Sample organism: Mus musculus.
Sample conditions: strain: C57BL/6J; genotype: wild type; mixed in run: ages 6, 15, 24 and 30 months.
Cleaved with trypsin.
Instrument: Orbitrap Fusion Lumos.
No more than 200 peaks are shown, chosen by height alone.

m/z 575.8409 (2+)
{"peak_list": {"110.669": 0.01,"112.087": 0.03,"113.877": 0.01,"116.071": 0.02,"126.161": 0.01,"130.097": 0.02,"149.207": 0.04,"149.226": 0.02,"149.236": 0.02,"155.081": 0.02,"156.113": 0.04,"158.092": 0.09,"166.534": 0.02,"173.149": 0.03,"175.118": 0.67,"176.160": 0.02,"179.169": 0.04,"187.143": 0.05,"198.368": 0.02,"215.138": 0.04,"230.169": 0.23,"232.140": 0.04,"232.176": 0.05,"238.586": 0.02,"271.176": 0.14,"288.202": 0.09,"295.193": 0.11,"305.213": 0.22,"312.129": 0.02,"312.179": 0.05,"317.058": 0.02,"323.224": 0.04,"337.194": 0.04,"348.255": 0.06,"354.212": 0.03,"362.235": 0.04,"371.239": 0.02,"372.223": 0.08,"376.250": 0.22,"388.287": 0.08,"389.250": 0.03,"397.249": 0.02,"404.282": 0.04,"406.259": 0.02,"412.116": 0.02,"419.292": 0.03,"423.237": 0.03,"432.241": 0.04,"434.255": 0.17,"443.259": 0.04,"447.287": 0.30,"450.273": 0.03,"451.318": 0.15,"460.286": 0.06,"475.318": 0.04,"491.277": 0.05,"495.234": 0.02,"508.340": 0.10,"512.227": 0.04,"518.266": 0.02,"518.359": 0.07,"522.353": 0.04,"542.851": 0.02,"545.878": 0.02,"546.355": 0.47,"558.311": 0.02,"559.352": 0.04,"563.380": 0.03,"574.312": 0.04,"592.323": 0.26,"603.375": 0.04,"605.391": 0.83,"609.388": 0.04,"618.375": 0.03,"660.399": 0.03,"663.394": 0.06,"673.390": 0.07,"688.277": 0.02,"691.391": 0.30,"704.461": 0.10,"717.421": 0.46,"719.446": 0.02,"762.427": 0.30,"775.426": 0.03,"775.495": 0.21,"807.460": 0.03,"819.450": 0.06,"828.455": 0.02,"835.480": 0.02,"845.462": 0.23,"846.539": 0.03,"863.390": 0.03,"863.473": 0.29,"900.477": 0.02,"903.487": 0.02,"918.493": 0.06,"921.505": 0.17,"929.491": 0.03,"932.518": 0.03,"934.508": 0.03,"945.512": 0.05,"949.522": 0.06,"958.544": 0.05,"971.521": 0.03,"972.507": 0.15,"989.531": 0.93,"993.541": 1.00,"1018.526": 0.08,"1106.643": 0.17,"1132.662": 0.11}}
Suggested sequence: [+304.2071]-EGTVATLR
Estimated probability: 99%
Mass error: -0.5 ppm
Explained intensity: 33%
Bonds covered: 7 of 7
Source protein: Obscurin (Obscn, A2AAJ9)
Location: 4672-4679
Order not fixed by the main ion series: none
Peak annotations:
ion	m/z
R-NH3 immonium	112.09
y(1)-NH3	158.09
y(1)	175.12
y(2)-NH3	271.18
y(2)	288.20
intact tag	305.21
y(3)-H2O	371.24
y(3)-NH3	372.22
y(3)	389.25
a(1)	406.26
b(1)	434.26
y(4)-NH3	443.26
y(4)	460.29
b(2)	491.28
y(5)	559.35
b(3)	592.32
y(6)	660.40
a(4)	663.39
b(4)	691.39
y(7)	717.42
b(5)	762.43
a(6)	835.48
b(6)-H2O	845.46
b(6)	863.47
b(7)-H2O	958.54